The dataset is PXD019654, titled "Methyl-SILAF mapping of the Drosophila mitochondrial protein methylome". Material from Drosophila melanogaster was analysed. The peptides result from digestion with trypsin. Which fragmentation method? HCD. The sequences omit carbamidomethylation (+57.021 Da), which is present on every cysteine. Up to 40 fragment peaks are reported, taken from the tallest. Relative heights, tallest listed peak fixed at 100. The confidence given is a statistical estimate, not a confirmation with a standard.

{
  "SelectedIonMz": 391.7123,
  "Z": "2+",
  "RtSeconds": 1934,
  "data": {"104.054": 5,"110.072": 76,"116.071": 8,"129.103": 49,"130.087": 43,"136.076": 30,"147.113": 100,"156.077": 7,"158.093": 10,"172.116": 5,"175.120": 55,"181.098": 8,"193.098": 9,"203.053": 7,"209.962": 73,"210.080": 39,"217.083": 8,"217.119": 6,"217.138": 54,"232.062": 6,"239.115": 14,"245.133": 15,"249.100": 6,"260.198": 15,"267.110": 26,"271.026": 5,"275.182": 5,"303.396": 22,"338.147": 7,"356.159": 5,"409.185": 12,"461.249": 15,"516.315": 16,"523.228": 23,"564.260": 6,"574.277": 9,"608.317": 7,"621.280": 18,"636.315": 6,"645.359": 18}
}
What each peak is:
- 147.113: y1 +K
- 260.198: y2 +L
- 516.315: y5 +AAN
- 645.359: y6 +E
- 267.110: b2 +HE
- 338.147: b3 +A
- 409.185: b4 +A
- 523.228: b5 +N
- 636.315: b6 +L
- 129.103: y1-18
- 130.087: y1-17
- 249.100: b2-18
- 239.115: a2
- 608.317: a6
- 110.072: imm(H)
Candidates:
1) HEAANLK (0.99)
Modifications: none
Elemental formula: C33H55N11O11
Precursor error: +2.3 ppm
Bond coverage: 6 of 6
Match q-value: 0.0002
From protein: Glycerol-3-phosphate dehydrogenase (Gpo1, Q7K569)
Stretches of unproven order: none